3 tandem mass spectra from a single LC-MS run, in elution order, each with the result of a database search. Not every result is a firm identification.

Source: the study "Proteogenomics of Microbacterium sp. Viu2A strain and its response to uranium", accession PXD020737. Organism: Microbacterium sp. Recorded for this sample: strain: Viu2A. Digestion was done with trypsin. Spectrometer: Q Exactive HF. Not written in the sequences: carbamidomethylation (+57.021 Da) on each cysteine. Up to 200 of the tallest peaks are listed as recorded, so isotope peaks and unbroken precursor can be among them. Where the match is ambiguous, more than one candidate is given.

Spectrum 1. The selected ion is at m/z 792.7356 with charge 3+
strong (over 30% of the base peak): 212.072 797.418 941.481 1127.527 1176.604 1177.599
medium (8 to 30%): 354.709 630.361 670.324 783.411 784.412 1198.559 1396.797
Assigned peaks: 630.361 y(8), 670.324 b(7), 783.411 b(8), 784.412 b(8) 13C, 941.481 b(10), 1176.604 y(14), 1177.599 y(14) 13C
Proposed peptide: RAAENAGIASSATPTGSGFGLGGGAAK (tentative, 60%); alternatively another sequence or form (tentative, 40%)

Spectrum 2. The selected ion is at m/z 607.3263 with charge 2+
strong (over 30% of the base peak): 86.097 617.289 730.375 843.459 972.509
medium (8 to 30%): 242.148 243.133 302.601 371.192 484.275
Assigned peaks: 86.097 immonium L/I, 242.148 b(3), 243.133 internal IE, 371.192 b(4), 484.275 b(5), 617.289 y(5), 730.375 y(6), 843.459 y(7), 972.509 y(8)
Proposed peptide: AGIEIIPESER (fairly confident, 90%)
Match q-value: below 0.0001

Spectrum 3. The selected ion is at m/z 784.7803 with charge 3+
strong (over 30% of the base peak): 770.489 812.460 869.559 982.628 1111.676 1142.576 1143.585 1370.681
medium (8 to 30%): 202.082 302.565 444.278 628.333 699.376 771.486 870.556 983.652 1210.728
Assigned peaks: 202.082 internal NS, 444.278 y(4), 628.333 b(6), 699.376 b(7), 770.489 y(7), 771.486 y(7) 13C, 812.460 b(8), 869.559 y(8), 870.556 y(8) 13C, 982.628 y(9), 1111.676 y(10), 1142.576 b(11), 1143.585 b(11) 13C, 1210.728 y(11), 1370.681 b(13)
Proposed peptide: AERGTLAINSEVEIVGLRPTVK (fairly confident, 90%)
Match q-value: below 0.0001